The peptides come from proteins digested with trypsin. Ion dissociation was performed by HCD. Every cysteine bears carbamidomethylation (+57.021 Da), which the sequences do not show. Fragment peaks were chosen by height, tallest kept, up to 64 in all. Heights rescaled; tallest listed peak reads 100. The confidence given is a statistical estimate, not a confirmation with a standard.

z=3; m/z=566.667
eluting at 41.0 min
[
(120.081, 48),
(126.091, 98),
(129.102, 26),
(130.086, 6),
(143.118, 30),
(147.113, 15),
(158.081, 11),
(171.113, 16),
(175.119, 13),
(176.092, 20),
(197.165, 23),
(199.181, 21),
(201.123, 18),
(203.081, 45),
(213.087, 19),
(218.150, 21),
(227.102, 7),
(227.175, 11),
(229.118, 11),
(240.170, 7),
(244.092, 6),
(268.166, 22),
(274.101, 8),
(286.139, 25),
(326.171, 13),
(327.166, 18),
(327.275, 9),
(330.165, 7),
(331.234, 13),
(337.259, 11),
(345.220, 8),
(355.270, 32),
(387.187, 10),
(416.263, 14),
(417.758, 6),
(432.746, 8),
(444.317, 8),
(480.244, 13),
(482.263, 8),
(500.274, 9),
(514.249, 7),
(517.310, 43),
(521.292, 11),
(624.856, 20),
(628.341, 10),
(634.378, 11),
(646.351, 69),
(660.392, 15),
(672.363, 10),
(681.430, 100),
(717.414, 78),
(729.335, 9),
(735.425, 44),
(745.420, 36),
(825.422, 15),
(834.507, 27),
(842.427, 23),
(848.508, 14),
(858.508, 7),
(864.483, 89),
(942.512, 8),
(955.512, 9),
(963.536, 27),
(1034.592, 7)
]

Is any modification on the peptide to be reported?
Affirmative: acetylation on K7.

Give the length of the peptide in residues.
Residues: 15.

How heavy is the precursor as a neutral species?
That works out to 1696.979 Da: (m/z − 1.00728) × 3.

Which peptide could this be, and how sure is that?
KILPDPK[+42.0106]FGSELLAK
Confidence in the match: 0.90

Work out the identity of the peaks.
imm F	120.081
imm K(ac)-NH3	126.091
y1-H2O	129.102
y1-NH3	130.086
imm K(ac)	143.118
y1	147.113
y2-NH3	201.123
y2	218.150
int GSE	274.101
int LPD	326.171
a3	327.275
int SEL	330.165
y3	331.234
b3-H2O	337.259
b3	355.270
int GSEL	387.187
b7 2+	417.758
y8 2+	432.746
y4	444.317
int PDPK[+42.0106]	480.244
y6	660.392
y12 2+	672.363
y7	717.414
b7	834.507
y8	864.483
y9	1034.592

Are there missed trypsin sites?
Missed sites: 1, after K1.

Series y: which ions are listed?
y1, y2, y3, y4, y6, y7, y8, y9 and y12.